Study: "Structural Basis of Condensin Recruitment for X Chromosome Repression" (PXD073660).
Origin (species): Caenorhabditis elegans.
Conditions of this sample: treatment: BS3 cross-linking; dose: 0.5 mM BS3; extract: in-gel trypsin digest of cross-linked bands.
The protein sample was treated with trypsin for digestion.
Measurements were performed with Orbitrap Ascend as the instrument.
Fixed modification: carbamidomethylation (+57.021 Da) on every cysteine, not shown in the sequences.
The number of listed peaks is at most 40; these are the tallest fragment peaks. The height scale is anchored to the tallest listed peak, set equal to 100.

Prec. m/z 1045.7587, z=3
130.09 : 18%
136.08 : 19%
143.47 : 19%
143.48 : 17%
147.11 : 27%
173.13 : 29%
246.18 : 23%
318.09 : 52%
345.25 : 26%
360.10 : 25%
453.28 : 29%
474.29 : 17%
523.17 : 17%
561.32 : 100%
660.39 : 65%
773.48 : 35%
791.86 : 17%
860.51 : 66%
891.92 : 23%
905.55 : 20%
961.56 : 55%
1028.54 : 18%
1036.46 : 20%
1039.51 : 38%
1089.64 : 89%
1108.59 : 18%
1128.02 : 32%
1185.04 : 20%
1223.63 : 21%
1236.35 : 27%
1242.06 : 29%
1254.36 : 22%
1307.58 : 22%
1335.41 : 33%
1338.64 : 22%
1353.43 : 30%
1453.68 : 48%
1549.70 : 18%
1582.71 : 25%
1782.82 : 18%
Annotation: {"y_1": 147.11, "y_2": 246.18, "y_3": 345.25, "y_3^2": 173.13, "y_4": 474.29, "y_5": 561.32, "y_6": 660.39, "y_7": 773.48, "y_8": 860.51, "y_9": 961.56, "y_10": 1108.59, "y_11": 1223.63, "y_12": 1338.64, "y_13": 1453.68, "y_14": 1582.71, "y_14^2": 791.86, "y_16": 1782.82, "y_16^2": 891.92, "b_3": 318.09, "b_11": 1254.36, "b_12": 1353.43, "y_1-NH3": 130.09, "b_11-H2O": 1236.35, "b_12-H2O": 1335.41, "internal EDD": 360.10}
Candidate: SDDMEDDDDDTVSLEDDDM[+15.9949]TSLVSEVVK (confidence 0.99)
Calculated mass: 3134.2439 Da | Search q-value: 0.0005 | Protein match: Condensin complex subunit 1 (dpy-28, Q9U2M1) | Precursor neutral mass: 3134.254 Da